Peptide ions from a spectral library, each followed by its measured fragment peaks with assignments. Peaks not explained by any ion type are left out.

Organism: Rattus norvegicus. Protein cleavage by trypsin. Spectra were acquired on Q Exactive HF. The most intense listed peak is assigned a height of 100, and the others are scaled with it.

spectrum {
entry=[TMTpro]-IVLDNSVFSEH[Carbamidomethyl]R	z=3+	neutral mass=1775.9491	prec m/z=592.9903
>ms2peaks
1147.512|7 "y9"
946.552|18 "b6"
928.541|22 "b6-H2O"
918.442|12 "y7"
859.520|15 "b5"
831.410|23 "y6"
745.478|49 "b4"
732.342|100 "y5"
715.315|9 "y5-NH3"
630.451|29 "b3"
585.273|35 "y4"
517.367|63 "b2"
418.298|49 "b1"
390.303|9 "a1"
369.199|21 "y2"
305.214|10 "tag ion"
175.119|15 "y1"
120.081|25 "Imm-F"
110.071|30 "Imm-H"
}
Certainty: 0.90

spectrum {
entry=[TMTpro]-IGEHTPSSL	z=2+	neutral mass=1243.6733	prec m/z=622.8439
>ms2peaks
1113.586|5 "b8"
921.511|7 "b6-H2O"
842.469|55 "b5"
824.458|17 "b5-H2O"
814.474|29 "a5"
741.421|100 "b4"
713.427|37 "a4"
604.363|86 "b3"
576.367|13 "a3"
475.320|11 "b2"
418.298|19 "b1"
403.219|37 "y4"
390.304|6 "a1"
385.208|6 "y4-H2O"
306.166|9 "y3"
305.214|7 "tag ion"
272.124|9 "int. PSS"
254.114|15 "int. PSS-H2O"
239.114|5 "int. HT"
219.134|14 "y2"
201.123|10 "y2-H2O"
185.092|27 "int. PS"
175.071|7 "int. SS"
167.081|6 "int. PS-H2O"
157.097|15 "int. PS-CO"
110.071|54 "Imm-H"
}
Certainty: 0.99

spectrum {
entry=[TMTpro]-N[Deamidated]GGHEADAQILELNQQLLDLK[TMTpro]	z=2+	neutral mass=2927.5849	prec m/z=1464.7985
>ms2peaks
2928.592|100 "precursor"
2509.359|9 "y20"
2365.198|10 "b19"
2137.087|7 "b17"
2023.994|12 "b16"
1943.149|9 "y14"
1895.940|13 "b15"
1767.882|14 "b14"
1744.052|8 "y12"
1653.840|18 "b13"
1630.969|21 "y11"
1540.755|40 "b12"
1517.885|17 "y10"
1411.714|31 "b11"
1388.843|23 "y9"
1298.629|47 "b10"
1275.759|28 "y8"
1270.633|8 "a10"
1185.544|59 "b9"
1161.716|14 "y7"
1157.550|8 "a9"
1144.692|7 "y7-NH3"
1057.486|22 "b8"
1033.657|16 "y6"
986.449|65 "b7"
905.598|30 "y5"
871.422|19 "b6"
800.385|32 "b5"
792.514|38 "y4"
679.431|50 "y3"
671.343|21 "b4"
564.404|76 "y2"
451.320|52 "y1"
420.241|84 "b1"
305.214|13 "tag ion"
}
Certainty: 0.99